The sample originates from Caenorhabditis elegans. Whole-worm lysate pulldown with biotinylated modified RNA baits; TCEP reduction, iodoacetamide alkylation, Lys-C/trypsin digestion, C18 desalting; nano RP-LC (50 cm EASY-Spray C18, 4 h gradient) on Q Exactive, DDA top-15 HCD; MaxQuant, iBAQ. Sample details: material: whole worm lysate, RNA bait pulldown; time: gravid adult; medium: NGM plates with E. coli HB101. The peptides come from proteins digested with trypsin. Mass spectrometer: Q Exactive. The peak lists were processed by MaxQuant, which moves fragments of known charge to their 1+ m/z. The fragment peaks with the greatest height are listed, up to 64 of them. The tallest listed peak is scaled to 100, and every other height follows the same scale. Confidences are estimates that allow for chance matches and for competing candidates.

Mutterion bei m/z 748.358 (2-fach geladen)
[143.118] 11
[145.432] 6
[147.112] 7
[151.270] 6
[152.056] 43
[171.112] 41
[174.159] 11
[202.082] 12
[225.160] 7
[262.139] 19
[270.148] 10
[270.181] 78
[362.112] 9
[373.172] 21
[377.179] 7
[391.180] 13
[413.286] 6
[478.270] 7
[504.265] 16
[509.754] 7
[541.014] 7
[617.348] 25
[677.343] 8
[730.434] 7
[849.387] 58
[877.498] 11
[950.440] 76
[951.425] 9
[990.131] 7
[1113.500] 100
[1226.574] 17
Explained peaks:
147.112	y1
262.139	y2
391.180	y3
504.265	y4
617.348	y5
730.434	y6
877.498	y7
202.082	b2
362.112	b3
373.172	y3-H2O
Sequence: SNC[Carbamidomethyl]EQFILIEDK, 0.70; alternatively SNC[Carbamidomethyl]EQFLLIEDK, 0.25
I/L variants: identical fragment masses.
Precursor neutral mass: 1494.701 Da